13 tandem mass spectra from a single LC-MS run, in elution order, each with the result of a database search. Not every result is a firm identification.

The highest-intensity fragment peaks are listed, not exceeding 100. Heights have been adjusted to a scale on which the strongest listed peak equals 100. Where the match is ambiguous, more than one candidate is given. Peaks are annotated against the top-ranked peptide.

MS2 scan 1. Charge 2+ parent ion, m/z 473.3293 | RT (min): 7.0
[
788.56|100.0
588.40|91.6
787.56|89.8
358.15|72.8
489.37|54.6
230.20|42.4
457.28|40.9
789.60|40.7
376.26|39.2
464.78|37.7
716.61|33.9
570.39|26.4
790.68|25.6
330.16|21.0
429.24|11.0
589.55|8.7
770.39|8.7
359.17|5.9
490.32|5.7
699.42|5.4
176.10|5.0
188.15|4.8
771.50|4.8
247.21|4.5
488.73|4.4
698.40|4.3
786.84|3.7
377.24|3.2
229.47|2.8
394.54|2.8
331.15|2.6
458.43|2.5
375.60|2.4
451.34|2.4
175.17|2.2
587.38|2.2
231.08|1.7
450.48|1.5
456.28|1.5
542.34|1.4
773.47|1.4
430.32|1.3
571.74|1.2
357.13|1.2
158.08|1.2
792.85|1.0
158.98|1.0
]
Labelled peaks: none
Suggested sequence: no reliable match
Observed mass: 944.644 Da

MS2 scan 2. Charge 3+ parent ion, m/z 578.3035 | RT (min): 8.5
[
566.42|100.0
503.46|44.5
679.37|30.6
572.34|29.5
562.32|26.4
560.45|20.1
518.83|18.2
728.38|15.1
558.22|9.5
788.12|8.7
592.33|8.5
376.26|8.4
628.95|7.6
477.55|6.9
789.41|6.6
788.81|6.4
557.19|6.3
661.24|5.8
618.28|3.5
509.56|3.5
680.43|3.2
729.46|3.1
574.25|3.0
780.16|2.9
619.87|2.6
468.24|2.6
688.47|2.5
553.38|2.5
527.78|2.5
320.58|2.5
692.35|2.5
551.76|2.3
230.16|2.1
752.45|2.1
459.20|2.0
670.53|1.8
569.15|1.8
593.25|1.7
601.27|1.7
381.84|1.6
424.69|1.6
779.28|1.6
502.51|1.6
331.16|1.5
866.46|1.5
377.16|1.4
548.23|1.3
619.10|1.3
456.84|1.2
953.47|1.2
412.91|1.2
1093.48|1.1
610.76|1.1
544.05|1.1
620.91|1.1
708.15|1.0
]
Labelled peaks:
- 376.26: y1 +K[+229.1629]
- 592.33: y3 +DT
- 679.37: y4 +S
- 692.35: b4
- 866.46: b6 +SS
- 953.47: b7 +S
- 527.78: b8 2+ +T
- 628.95: b10 2+ +SD
- 459.20: y2-H2O
- 574.25: y3-H2O
- 468.24: b7-H2O 2+
- 518.83: b8-H2O 2+
- 562.32: b9-H2O 2+
- 619.87: b10-H2O 2+
- 572.34: parent-H2O 3+
- 377.16: y1 isotope
- 593.25: y3 isotope
- 680.43: y4 isotope
Suggested sequence: [+229.1629]-AYDLSSSTSDTK[+229.1629]
Confidence: almost certain, 99%
Share of listed intensity explained: 35% | Observed mass: 1731.889 Da

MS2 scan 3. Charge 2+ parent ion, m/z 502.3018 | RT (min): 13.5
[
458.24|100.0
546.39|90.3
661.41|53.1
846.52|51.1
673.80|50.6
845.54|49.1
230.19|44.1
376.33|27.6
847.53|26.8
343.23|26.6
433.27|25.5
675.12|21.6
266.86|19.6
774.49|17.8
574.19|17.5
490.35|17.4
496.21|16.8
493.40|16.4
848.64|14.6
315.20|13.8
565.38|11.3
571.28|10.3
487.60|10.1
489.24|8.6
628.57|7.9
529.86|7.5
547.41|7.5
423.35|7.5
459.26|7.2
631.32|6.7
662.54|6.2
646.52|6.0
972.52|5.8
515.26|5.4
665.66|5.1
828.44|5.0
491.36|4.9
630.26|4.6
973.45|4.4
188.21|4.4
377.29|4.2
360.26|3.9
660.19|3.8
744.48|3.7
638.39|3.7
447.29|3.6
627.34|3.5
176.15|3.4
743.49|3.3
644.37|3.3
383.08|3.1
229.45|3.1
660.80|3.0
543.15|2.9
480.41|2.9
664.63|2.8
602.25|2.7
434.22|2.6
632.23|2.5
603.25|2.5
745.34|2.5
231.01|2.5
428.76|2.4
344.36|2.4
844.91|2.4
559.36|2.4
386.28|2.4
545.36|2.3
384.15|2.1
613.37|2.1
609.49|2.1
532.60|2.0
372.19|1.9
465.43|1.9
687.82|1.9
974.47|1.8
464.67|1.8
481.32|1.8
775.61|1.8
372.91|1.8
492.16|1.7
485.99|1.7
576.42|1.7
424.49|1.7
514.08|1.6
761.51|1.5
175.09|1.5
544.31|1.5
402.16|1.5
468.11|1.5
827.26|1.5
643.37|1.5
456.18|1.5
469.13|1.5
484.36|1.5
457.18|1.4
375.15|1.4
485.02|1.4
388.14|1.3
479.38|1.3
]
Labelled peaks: none
Suggested sequence: unidentified
Observed mass: 1002.589 Da

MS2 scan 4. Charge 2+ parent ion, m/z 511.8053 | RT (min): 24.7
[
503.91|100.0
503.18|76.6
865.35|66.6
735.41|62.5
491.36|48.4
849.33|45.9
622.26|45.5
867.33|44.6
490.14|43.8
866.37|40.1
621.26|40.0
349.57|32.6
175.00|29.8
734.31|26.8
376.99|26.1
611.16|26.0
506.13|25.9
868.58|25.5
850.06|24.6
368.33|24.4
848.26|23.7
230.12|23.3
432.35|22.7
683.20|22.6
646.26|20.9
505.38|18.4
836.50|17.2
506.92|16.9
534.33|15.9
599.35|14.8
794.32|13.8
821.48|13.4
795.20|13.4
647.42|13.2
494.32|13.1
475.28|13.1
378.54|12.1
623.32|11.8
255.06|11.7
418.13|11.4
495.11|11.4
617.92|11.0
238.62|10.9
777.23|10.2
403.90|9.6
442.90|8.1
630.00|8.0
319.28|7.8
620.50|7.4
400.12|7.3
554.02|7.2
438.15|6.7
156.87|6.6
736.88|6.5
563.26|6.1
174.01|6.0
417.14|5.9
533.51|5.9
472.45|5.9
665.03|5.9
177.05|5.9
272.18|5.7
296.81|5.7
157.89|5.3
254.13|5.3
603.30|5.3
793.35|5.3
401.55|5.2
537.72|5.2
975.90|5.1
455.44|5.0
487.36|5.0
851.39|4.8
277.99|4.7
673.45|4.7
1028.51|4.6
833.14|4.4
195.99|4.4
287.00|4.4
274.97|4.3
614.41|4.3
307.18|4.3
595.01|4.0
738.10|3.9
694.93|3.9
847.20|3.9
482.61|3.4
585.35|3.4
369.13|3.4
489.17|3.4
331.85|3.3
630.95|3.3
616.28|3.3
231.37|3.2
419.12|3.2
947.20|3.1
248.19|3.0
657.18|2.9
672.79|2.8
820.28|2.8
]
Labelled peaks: none
Suggested sequence: no confident match
Observed mass: 1021.596 Da

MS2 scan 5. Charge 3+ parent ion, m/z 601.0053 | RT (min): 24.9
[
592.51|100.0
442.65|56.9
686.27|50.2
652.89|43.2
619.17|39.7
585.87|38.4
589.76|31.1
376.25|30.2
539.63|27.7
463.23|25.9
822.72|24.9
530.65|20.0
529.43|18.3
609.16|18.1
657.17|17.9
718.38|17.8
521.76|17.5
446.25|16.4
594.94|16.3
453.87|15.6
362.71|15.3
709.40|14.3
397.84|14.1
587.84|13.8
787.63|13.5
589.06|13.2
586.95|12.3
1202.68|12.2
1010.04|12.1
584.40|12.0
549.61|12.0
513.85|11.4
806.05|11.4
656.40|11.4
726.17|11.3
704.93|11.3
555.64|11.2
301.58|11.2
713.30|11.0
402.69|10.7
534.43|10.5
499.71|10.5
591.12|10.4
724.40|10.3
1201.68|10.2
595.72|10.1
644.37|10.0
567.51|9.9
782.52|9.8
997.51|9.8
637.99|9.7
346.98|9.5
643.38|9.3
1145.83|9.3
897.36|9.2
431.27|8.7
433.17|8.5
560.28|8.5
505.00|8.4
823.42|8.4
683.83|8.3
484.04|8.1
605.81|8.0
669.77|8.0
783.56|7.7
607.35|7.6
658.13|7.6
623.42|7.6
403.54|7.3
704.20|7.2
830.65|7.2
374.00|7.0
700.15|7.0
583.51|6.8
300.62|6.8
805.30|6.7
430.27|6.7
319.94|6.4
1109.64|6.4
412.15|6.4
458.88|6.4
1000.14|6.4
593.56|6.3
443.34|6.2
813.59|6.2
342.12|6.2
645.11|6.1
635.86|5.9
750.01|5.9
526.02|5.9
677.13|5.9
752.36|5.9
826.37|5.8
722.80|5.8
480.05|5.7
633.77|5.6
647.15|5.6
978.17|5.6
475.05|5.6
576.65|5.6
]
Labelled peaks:
- 376.25: y1 +K[+229.1629]
- 463.23: y2 +S
- 657.17: y4 +GH
- 402.69: y5 2+ +F
- 539.63: y7 2+ +C[+57.0215]I
- 644.37: y9 2+ +PI
- 724.40: b4
- 362.71: b4 2+
- 442.65: b5 2+ +C[+57.0215]
- 997.51: b6 +I
- 1201.68: b8 +FG
- 669.77: b9 2+ +H
- 713.30: b10 2+ +S
- 446.25: y2-NH3
- 592.51: b8-H2O 2+
- 658.13: y4 isotope
Suggested sequence: [+229.1629]-HFPIC[+57.0215]IFGHSK[+229.1629]
Confidence: almost certain, 99%
Share of listed intensity explained: 28% | Observed mass: 1799.994 Da

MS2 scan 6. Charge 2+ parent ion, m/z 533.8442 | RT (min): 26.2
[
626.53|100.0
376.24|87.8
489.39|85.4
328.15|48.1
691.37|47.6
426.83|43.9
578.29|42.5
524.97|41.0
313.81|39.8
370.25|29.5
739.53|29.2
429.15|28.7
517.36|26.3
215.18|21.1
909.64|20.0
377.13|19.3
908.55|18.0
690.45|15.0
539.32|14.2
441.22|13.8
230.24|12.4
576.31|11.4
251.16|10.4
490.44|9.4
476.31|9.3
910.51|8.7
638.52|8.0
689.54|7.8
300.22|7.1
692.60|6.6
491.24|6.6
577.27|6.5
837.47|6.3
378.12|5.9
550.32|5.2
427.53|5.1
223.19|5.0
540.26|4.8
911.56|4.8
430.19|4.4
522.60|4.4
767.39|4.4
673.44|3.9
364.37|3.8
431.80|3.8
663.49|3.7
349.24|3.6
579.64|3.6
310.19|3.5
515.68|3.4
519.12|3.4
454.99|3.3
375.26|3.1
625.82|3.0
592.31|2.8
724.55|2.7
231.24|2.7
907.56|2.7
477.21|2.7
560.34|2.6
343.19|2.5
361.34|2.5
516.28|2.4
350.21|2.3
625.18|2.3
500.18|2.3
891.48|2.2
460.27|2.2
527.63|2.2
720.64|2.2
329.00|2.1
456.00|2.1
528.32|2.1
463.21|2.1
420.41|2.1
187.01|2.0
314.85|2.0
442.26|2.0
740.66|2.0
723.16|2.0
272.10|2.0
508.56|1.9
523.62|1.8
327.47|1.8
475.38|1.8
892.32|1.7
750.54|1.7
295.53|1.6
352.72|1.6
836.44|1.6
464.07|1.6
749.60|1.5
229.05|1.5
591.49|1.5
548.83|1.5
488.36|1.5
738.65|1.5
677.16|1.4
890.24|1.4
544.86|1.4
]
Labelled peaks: none
Suggested sequence: no confident match
Observed mass: 1065.674 Da

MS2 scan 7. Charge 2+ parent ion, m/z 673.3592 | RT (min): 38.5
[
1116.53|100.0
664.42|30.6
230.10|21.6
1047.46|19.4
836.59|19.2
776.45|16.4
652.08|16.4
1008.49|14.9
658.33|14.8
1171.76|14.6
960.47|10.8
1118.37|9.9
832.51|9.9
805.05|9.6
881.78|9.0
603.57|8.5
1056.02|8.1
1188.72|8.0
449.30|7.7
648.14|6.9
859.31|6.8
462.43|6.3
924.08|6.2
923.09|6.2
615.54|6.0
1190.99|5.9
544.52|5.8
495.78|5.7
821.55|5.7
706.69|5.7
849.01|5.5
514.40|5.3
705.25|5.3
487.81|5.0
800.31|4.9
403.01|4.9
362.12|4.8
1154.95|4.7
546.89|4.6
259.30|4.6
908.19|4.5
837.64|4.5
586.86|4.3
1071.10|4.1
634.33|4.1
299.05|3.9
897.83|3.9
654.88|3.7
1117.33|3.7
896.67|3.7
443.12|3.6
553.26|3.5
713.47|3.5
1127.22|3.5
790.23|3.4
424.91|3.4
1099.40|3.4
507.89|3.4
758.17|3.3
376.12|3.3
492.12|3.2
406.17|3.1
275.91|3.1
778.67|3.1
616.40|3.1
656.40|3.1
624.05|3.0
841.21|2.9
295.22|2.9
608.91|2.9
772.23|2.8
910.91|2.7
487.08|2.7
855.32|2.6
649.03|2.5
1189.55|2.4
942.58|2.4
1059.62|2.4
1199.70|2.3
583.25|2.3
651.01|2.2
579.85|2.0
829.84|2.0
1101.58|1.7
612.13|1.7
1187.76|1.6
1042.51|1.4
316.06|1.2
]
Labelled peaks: none
Suggested sequence: no reliable match
Observed mass: 1344.704 Da

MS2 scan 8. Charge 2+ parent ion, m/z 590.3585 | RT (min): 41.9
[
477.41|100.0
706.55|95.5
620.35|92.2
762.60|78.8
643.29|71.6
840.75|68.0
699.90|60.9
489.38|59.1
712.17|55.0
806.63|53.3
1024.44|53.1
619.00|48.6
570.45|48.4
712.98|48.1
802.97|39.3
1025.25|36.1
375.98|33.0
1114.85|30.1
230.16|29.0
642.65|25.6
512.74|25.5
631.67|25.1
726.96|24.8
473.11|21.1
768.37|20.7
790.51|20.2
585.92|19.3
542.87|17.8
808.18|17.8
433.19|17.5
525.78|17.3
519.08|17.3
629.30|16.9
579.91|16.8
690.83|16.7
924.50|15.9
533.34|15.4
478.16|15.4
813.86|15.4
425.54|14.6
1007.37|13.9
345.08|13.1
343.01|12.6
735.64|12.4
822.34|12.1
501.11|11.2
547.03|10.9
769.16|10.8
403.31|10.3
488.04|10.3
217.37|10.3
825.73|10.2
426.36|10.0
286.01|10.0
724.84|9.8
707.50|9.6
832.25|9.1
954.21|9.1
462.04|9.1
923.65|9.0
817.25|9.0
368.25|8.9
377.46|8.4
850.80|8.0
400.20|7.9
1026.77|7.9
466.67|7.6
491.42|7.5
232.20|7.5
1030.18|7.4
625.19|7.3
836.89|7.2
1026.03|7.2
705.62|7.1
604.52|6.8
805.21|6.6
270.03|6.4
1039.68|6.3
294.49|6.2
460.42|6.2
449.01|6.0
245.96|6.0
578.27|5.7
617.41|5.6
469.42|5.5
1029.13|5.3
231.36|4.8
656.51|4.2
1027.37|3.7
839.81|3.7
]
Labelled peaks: none
Suggested sequence: not identified
Observed mass: 1178.702 Da

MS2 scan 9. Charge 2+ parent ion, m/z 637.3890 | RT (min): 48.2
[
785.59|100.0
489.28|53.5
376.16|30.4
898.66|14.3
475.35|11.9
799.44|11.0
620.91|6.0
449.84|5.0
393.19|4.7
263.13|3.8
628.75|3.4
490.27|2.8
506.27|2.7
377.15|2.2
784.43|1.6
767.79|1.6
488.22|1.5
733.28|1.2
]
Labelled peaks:
- 376.16: y1 +K[+229.1629]
- 489.28: y2 +I
- 784.43: y5 +HGT
- 377.15: b1 +[+229.1629]-M[+15.9949]
- 490.27: b2 +I
Suggested sequence: [+229.1629]-M[+15.9949]IHGTIK[+229.1629]
Confidence: more likely than not, 65%
Observed mass: 1272.763 Da

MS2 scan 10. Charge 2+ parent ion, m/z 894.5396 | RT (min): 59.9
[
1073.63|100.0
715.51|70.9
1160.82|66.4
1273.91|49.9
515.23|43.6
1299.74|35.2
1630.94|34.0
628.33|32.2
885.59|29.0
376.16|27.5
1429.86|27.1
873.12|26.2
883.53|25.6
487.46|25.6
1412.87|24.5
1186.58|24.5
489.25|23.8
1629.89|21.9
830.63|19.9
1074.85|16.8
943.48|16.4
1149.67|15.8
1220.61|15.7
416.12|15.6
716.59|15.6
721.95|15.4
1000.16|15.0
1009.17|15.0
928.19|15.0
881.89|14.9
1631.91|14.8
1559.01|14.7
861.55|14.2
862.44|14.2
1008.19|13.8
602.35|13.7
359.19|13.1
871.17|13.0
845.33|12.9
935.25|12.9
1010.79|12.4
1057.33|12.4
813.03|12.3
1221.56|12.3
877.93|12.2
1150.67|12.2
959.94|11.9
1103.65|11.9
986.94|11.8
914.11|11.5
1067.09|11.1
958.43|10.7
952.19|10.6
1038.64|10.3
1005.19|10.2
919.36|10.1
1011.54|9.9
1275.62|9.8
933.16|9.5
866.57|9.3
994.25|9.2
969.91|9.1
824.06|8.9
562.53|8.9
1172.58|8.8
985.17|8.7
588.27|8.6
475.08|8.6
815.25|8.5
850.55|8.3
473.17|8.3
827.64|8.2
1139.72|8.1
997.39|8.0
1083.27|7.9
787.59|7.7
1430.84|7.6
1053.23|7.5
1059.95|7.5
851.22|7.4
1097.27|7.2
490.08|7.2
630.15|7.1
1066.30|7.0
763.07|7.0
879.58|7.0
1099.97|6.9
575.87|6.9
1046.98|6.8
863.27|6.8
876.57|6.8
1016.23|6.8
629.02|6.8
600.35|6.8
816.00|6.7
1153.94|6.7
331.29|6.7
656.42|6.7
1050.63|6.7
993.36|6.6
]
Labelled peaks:
- 376.16: y1 +K[+229.1629]
- 489.25: y2 +L
- 602.35: y3 +I
- 715.51: y4 +L
- 830.63: y5 +D
- 943.48: y6 +L
- 1103.65: y7 +C[+57.0215]
- 1160.82: y8 +G
- 1273.91: y9 +I
- 1429.86: y11 +GV
- 359.19: b1 +[+229.1629]-E
- 416.12: b2 +G
- 515.23: b3 +V
- 628.33: b4 +I
- 845.33: b6 +GC[+57.0215]
- 958.43: b7 +L
- 1073.63: b8 +D
- 1186.58: b9 +L
- 1299.74: b10 +I
- 1412.87: b11 +L
- 331.29: a1
- 487.46: a3
- 600.35: a4
- 885.59: parent-H2O 2+
- 490.08: y2 isotope
- 716.59: y4 isotope
- 1430.84: y11 isotope
Suggested sequence: [+229.1629]-EGVIGC[+57.0215]LDLILK[+229.1629]
Confidence: almost certain, 99%
Share of listed intensity explained: 48% | Observed mass: 1787.065 Da

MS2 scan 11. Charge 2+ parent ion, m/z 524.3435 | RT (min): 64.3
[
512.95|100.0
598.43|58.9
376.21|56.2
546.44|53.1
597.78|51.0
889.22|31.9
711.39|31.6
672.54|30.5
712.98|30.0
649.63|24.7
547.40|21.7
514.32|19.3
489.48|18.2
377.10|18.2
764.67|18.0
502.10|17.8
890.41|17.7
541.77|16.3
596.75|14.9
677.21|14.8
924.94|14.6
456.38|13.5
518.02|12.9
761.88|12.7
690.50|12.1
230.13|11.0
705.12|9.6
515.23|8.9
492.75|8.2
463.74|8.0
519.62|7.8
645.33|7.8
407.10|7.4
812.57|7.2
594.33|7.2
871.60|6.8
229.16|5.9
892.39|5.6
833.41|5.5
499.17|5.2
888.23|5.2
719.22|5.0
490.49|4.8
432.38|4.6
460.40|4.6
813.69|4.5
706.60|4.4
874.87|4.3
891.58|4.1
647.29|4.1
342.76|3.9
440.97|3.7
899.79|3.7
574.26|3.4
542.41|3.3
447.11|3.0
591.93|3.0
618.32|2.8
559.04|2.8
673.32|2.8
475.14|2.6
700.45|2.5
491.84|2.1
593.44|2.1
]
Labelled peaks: none
Suggested sequence: no confident match
Observed mass: 1046.672 Da

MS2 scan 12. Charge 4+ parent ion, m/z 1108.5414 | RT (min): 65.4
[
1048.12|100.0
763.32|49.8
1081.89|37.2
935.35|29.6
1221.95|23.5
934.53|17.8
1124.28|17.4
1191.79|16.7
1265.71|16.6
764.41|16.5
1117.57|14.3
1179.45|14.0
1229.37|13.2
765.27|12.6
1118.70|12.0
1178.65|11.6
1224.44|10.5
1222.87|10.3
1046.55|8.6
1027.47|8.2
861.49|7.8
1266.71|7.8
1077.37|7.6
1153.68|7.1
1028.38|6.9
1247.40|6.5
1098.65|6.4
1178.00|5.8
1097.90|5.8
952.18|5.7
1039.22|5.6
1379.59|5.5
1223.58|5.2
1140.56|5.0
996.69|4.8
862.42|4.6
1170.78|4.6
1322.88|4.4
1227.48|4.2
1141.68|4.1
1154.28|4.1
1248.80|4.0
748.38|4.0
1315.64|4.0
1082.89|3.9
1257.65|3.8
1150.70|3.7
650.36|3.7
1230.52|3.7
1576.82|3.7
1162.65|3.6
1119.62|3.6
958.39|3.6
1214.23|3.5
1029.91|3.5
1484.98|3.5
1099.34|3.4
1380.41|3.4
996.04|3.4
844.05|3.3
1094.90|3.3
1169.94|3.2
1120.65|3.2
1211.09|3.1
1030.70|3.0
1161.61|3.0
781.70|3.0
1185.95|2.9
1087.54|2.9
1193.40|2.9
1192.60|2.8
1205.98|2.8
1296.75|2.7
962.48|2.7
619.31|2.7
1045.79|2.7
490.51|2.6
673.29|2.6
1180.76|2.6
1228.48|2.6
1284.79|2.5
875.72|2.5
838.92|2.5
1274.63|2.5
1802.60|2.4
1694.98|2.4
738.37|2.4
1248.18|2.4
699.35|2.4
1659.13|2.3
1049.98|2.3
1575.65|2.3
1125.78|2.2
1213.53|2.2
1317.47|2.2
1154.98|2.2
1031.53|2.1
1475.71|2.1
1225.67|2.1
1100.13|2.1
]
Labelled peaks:
- 619.31: y3 +ENK[+229.1629]
- 748.38: y4 +E
- 861.49: y5 +L
- 934.53: y14 2+
- 1221.95: y19 2+
- 650.36: b3 +[+229.1629]-C[+57.0215]M[+15.9949]L
- 763.32: b4 +L
- 1046.55: b6 +PW
- 1117.57: b7 +A
- 1315.64: b9 +PT
- 1027.47: y7-H2O
- 764.41: b4 isotope
- 862.42: y5 isotope
- 1118.70: b7 isotope
Suggested sequence: [+229.1629]-C[+57.0215]M[+15.9949]LLPWAPTDMLDLSSC[+57.0215]TPEPPAEHYQAILEENK[+229.1629]
Confidence: almost certain, 99%
Share of listed intensity explained: 24% | Observed mass: 4430.136 Da

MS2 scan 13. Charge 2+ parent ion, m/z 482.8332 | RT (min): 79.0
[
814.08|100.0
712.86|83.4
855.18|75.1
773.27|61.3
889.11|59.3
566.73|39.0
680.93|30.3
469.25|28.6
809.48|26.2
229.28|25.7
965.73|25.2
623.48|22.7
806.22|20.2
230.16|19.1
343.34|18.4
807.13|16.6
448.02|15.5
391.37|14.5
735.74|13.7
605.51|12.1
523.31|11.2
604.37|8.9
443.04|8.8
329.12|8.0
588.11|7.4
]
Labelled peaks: none
Suggested sequence: no confident match
Observed mass: 963.652 Da

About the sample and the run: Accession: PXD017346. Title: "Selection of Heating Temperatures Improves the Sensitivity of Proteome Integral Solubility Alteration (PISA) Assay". Sample origin: Homo sapiens. Sample details: material: cell line lysate. The digestion used trypsin. Acquired on Orbitrap Fusion with CID. The fragment scans are low resolution (about ±0.5 m/z).